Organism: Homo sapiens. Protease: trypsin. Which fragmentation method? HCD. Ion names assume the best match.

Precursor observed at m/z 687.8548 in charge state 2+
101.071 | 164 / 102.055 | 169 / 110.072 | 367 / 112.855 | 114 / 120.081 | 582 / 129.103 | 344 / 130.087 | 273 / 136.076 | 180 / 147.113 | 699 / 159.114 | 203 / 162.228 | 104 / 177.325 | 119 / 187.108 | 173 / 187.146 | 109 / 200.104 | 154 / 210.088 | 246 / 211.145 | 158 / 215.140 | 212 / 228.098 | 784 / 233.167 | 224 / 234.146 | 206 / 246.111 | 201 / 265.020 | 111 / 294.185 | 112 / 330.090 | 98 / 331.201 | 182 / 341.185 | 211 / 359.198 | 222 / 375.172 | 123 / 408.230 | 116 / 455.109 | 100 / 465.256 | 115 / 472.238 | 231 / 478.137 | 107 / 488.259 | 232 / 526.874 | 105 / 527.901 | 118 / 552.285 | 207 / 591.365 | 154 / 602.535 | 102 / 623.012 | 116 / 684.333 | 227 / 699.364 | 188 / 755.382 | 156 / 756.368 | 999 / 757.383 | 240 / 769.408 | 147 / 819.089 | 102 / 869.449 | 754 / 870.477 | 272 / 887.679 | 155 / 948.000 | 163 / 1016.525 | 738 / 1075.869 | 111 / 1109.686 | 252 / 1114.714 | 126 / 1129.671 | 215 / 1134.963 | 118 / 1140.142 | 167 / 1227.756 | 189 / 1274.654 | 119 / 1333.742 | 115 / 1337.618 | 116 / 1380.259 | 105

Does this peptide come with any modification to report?
The answer is no.

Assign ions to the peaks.
y1 147.113, y2 294.185, y3 408.230, y4 465.256, y5 552.285, y6 699.364, y7 756.368, y8 869.449, y9 1016.525, b3 246.111, b4 359.198, y1-H2O 129.103, y1-NH3 130.087, b3-H2O 228.098, b4-H2O 341.185, b5-H2O 488.259, a4 331.201, int TI-CO 187.146, int TI 215.140, immonium F 120.081

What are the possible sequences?
GSTIFLGFSGNFK
ID confidence: 99%

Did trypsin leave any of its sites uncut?
The peptide contains none.

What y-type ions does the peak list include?
y1, y2, y3, y4, y5, y6, y7, y8 and y9.